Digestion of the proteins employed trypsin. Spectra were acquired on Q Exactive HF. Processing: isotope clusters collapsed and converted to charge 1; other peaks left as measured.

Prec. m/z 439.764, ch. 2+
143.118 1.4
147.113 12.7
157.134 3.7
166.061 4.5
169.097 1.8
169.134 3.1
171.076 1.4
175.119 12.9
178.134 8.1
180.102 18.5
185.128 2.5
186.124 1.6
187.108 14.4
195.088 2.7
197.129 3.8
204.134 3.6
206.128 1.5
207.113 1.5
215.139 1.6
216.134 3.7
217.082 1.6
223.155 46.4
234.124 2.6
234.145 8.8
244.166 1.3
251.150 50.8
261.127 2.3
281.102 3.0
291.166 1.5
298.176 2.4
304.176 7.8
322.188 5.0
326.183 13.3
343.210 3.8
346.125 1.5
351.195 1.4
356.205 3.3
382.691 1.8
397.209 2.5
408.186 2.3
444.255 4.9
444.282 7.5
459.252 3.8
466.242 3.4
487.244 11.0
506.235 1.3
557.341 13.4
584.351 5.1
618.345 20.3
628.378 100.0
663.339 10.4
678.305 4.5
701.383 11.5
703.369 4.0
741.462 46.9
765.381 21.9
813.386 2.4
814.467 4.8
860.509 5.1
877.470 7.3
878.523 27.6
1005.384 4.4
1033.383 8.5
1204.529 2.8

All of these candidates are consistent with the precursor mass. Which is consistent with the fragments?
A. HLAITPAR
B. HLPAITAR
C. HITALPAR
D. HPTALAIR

Option A.

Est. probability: 99%
Fragment assignments: 157.134 -> int LA-CO, 169.097 -> int PA, 175.119 -> y1, 185.128 -> int LA, 197.129 -> int IT-H2O, 215.139 -> int IT, 223.155 -> a2, 251.150 -> b2, 304.176 -> b3-H2O, 322.188 -> b3, 326.183 -> y3-NH3, 343.210 -> y3, 444.255 -> y4, 557.341 -> y5, 628.378 -> y6, 741.462 -> y7, 878.523 -> parent